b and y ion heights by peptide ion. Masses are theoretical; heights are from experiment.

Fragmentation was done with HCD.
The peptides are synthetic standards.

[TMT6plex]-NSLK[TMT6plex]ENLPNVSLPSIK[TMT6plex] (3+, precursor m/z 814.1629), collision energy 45
337.2259	2	y4(2+)
344.2131	22	b1
376.2757	69	y1
431.2452	28	b2
451.2972	10	b4(2+)
489.3598	26	y2
515.8185	29	b5(2+)
544.3292	19	b3
572.8400	88	b6(2+)
576.3918	32	y3
629.3820	26	b7(2+)
673.4446	100	y4
677.9084	3	b8(2+)
734.9298	26	b9(2+)
784.4641	4	b10(2+)
786.5287	8	y5
873.5607	14	y6
901.5871	9	b4
1030.6298	11	b5
1144.6726	26	b6
1183.7247	3	y9
1257.7567	6	b7
1468.8524	1	b9

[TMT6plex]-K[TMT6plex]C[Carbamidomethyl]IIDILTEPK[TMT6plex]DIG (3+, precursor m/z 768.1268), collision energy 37
294.2177	2	b1(2+)
374.2330	8	b2(2+)
379.7341	1	y5(2+)
430.7751	13	b3(2+)
487.3171	7	b4(2+)
544.8306	100	b5(2+)
601.3726	20	b6(2+)
657.9146	10	b7(2+)
661.4082	2	y4
708.4385	3	b8(2+)
747.4587	1	b2
758.4610	26	y5
772.9598	2	b9(2+)
860.5428	1	b3
887.5035	3	y6
988.5513	7	y7
1088.6538	5	b5
1101.6353	3	y8
1201.7379	2	b6
1214.7194	2	y9
1329.7463	1	y10

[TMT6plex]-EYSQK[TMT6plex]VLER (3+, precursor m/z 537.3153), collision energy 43
175.1190	100	y1
304.1616	6	y2
359.2128	26	b1
417.2456	9	y3
437.2896	2	y5(2+)
501.3189	2	y6(2+)
516.3140	8	y4
522.2761	12	b2
544.8349	7	y7(2+)
547.8160	55	b5(2+)
597.3502	28	b6(2+)
609.3082	10	b3
626.3666	15	y8(2+)
653.8922	10	b7(2+)
718.4135	16	b8(2+)
737.3668	8	b4
1088.6625	1	y7
1094.6246	3	b5

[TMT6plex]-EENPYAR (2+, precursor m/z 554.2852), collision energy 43
175.1190	46	y1
246.1561	6	y2
359.2128	16	b1
488.2554	30	b2
506.2722	17	y4
602.2983	100	b3
620.3151	15	y5
699.3511	9	b4
749.3577	11	y6
862.4144	7	b5

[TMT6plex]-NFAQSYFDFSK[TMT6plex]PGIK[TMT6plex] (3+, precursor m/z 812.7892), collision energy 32
344.2131	16	b1
376.2757	24	y1
489.3598	4	y2
491.2816	14	b2
500.8496	11	y5(2+)
544.3656	11	y6(2+)
546.3813	5	y3
562.3187	13	b3
617.8998	100	y7(2+)
643.4340	93	y4
675.4133	8	y8(2+)
690.3773	15	b4
748.9475	9	y9(2+)
777.4092	10	b5
830.4792	7	y10(2+)
873.9952	14	y11(2+)
897.4668	71	b11(2+)
938.0245	10	y12(2+)
940.4726	8	b6
945.9932	1	b12(2+)
973.5430	15	y13(2+)
974.5039	7	b13(2+)
1000.6919	5	y5
1031.0459	12	b14(2+)
1047.0773	13	y14(2+)
1087.5410	3	b7
1087.7240	4	y6
1202.5680	36	b8
1234.7924	3	y7
1349.6364	2	b9
1349.8193	2	y8
1436.6685	4	b10
1496.8877	2	y9
1793.9263	1	b11

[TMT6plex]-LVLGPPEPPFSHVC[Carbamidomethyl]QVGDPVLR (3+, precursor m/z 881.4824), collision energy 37
175.1190	14	y1
288.2030	2	y2
343.2543	21	b1
442.3227	29	b2
484.3242	100	y4
555.4067	24	b3
599.3511	1	y5
612.4282	50	b4
640.3324	4	y11(2+)
656.3726	5	y6
683.8484	2	y12(2+)
709.4810	5	b5
750.9243	5	b12(2+)
755.4410	5	y7
800.4584	4	b13(2+)
805.9090	4	y14(2+)
854.4354	25	y15(2+)
880.4738	3	b14(2+)
883.4996	4	y8
918.9567	2	y16(2+)
935.5764	46	b7
944.5031	3	b15(2+)
1016.0095	4	y18(2+)
1032.6292	1	b8
1043.5303	23	y9
1044.5201	10	y19(2+)
1080.0615	4	b18(2+)
1142.5986	13	y10
1234.6641	2	b21(2+)
1276.7502	3	b10
1279.6576	6	y11
1363.7823	5	b11
1366.6896	5	y12
1513.7581	2	y13
1610.8108	4	y14
1707.8635	3	y15

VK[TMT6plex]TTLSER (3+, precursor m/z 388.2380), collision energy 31
175.1190	70	y1
304.1616	11	y2
391.1936	70	y3
457.3336	64	b2
504.2776	100	y4
532.3191	42	y7(2+)
558.3813	8	b3
605.3253	45	y5
706.3730	33	y6

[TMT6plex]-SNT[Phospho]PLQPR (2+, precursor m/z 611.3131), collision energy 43
175.1190	86	y1
272.1717	67	y2
317.2022	30	b1
400.2303	13	y3
431.2452	32	b2
610.3671	100	y5